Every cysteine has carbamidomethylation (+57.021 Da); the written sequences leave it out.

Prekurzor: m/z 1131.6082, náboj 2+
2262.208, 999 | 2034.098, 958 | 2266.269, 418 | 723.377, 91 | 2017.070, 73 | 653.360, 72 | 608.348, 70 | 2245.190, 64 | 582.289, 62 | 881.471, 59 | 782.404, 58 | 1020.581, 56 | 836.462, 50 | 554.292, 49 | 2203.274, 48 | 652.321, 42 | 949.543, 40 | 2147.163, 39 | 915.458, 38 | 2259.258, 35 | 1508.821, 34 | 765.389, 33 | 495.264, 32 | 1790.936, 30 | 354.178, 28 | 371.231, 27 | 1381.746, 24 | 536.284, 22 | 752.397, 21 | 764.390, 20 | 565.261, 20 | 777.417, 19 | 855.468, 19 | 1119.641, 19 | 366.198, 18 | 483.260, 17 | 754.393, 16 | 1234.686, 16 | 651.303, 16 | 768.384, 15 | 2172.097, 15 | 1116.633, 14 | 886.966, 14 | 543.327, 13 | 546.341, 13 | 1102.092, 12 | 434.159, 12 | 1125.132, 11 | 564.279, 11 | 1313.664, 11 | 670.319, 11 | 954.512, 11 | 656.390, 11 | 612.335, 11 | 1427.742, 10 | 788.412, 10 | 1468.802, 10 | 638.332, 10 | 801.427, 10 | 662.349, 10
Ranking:
1) DIPGQASLVFDVALLDLHNPK - almost certain
Mods: none
Error: -1.7 ppm
Organism: Mus musculus
Measured neutral mass: 2261.202 Da
Peaks accounted for: y4 495.264 | y5 608.348 | y6 723.377 | y7 836.462 | y8 949.543 | y9 1020.581 | y10 1119.641 | y11 1234.686 | y12 1381.746 | y19 2034.098 | y20 2147.163 | b6 582.289 | b8 782.404 | b9 881.471 | b13 1313.664 | y19-NH3 2017.070 | b6-H2O 564.279 | b6-NH3 565.261 | b7-H2O 651.303 | b8-H2O 764.390 | a6 554.292 | prec 2262.208 | int(PGQA) 354.178

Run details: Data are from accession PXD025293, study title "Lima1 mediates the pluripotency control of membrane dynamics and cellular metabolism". Sample source (organism): Mus musculus. Conditions of this sample: treatment: proximity-dependent biotinylation of Lima1 interactors; extract: anti-biotin antibody enrichment of biotinylated peptides. Proteolysis: trypsin. The mass spectrometer was timsTOF Pro. These are deconvoluted peaks, so an ion of higher charge, the precursor included, can appear at its 1+ m/z.